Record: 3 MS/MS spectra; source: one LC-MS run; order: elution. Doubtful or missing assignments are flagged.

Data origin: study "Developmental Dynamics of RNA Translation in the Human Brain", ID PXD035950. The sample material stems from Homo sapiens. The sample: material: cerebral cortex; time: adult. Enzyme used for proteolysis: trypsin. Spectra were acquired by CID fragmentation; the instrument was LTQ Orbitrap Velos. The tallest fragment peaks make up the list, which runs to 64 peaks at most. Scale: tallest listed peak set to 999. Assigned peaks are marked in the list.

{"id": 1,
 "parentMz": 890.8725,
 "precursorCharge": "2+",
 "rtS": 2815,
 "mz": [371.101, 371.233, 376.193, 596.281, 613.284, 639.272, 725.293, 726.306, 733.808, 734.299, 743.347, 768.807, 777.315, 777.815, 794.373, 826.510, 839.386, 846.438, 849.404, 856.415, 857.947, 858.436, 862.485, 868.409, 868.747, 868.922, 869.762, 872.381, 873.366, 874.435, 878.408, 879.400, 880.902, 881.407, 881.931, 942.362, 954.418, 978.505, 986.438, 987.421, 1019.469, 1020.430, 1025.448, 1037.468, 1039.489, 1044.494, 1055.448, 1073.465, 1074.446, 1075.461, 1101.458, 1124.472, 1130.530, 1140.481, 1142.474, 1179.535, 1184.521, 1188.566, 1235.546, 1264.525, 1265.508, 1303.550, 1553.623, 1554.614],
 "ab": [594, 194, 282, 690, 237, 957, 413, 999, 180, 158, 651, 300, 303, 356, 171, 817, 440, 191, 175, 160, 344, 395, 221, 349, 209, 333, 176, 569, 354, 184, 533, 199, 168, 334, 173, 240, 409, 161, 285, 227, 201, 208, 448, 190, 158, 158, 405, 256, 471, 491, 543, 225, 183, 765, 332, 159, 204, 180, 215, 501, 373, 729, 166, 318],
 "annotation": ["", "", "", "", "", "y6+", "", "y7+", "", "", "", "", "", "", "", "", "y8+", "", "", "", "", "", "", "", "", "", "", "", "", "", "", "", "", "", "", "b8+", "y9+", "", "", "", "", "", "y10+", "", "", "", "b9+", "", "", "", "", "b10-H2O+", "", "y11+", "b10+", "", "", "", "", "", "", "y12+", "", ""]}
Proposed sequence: FSGWYDADLSPAGHEE
Confidence in the match: fairly confident
Share of listed intensity explained: 27%; Cleavage: one end was not made by the enzyme; Stretches of unproven order: F1-W4, P11-E16

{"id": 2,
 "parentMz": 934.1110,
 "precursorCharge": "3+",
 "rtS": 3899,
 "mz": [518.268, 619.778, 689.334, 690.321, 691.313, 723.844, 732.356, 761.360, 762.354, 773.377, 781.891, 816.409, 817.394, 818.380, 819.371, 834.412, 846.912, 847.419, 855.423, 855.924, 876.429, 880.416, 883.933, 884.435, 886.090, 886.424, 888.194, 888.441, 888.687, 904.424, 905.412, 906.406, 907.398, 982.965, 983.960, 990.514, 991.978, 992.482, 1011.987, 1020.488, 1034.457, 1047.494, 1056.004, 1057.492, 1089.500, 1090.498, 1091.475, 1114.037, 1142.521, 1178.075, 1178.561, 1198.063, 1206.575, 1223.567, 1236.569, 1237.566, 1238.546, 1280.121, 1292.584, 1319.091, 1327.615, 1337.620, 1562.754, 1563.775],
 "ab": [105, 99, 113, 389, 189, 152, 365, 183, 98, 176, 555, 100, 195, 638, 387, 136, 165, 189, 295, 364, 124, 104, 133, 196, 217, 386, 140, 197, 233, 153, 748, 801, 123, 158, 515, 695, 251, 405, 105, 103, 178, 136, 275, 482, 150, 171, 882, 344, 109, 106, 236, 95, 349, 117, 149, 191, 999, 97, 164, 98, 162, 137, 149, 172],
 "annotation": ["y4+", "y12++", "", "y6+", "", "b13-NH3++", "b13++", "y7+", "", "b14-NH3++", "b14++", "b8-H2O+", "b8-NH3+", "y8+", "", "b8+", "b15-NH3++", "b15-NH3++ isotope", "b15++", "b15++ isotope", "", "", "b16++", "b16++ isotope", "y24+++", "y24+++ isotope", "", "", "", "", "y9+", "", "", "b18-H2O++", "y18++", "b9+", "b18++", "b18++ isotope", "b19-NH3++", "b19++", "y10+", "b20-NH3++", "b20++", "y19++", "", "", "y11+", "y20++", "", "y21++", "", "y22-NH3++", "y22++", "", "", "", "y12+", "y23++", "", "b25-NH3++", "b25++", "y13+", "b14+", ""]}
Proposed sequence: SGPFGQIFRPDNFVFGQ(+0.98)SGAGN(+0.98)NWAK
Confidence in the match: leaning
Could also be: SGPFGQIFRPDNFVFGQ(+0.98)SGAGNN(+0.98)WAK [doubtful]
The site of the modification is ambiguous.

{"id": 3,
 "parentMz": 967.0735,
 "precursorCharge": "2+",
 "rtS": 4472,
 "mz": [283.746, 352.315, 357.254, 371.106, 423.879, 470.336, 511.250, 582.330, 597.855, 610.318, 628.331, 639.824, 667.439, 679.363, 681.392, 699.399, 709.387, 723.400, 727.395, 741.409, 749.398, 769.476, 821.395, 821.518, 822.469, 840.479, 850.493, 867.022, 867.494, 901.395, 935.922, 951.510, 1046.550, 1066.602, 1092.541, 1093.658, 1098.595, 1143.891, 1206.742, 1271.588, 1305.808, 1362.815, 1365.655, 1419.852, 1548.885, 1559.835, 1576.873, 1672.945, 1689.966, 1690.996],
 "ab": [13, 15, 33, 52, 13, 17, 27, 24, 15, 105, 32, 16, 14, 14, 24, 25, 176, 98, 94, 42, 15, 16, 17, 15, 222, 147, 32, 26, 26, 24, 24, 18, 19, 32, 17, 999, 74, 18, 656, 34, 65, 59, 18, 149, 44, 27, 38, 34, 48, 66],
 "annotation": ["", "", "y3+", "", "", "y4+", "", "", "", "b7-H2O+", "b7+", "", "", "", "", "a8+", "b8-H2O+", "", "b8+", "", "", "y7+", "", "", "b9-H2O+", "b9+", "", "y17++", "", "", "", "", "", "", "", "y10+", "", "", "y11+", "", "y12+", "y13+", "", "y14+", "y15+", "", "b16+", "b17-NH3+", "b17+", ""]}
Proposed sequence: VTIAQ(+0.98)GGVLPNIQ(+0.98)AVLLPK
Confidence in the match: fairly confident
Could also be: VTIAQ(+0.98)GGVLPN(+0.98)IQAVLLPK [doubtful]
The site of the modification is ambiguous.
Share of listed intensity explained: 78%; Stretches of unproven order: V1-T2, I3-A4, P10-I12, Q13-V15, P18-K19